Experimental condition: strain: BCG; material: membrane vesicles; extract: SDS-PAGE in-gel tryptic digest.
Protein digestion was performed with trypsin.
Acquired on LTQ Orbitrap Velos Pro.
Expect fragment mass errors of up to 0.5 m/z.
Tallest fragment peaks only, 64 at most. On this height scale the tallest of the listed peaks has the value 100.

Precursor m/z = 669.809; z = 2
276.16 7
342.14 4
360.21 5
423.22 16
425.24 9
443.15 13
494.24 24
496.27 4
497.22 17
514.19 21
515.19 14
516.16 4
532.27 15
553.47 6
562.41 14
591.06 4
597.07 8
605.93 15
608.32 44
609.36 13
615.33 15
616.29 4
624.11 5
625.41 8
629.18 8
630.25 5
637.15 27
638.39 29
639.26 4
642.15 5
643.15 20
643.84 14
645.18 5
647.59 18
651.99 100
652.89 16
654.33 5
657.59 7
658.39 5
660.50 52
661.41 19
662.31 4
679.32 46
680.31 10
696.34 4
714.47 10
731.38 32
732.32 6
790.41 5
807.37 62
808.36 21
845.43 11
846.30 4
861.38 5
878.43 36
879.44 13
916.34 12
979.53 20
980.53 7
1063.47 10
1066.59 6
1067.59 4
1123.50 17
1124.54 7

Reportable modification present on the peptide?
Yes, record carbamidomethylation on the N-terminus and oxidation on M11.

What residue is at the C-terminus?
Arginine, written R.

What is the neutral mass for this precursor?
1337.603 Da, found by subtracting 1.00728 from the m/z and multiplying the difference by 2.

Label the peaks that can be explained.
276.16 = y2, 342.14 = b4-H2O, 360.21 = b4, 423.22 = y3, 443.15 = b5-H2O, 494.24 = y4, 514.19 = b6-H2O, 532.27 = b6, 562.41 = y11++, 605.93 = y12++, 608.32 = y5, 609.36 = y5 isotope, 679.32 = y6, 680.31 = y6 isotope, 731.38 = b8, 732.32 = b8 isotope, 790.41 = y7-NH3, 807.37 = y7, 808.36 = y7 isotope, 845.43 = b9, 846.30 = b9 isotope, 861.38 = y8-NH3, 878.43 = y8, 879.44 = y8 isotope, 916.34 = b10, 979.53 = y9, 980.53 = y9 isotope, 1063.47 = b11, 1066.59 = y10, 1067.59 = y10 isotope, 1123.50 = y11, 1124.54 = y11 isotope

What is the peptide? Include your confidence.
(+57.02)-ASGSTAQANAM(+15.99)TR [85%] or another sequence or form [15%]

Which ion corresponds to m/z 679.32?
That's y6 at m/z 679.32, in other words the last 6 residues (ANAMTR), charge 1+.

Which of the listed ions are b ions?
b4, b6, b8, b9, b10 and b11.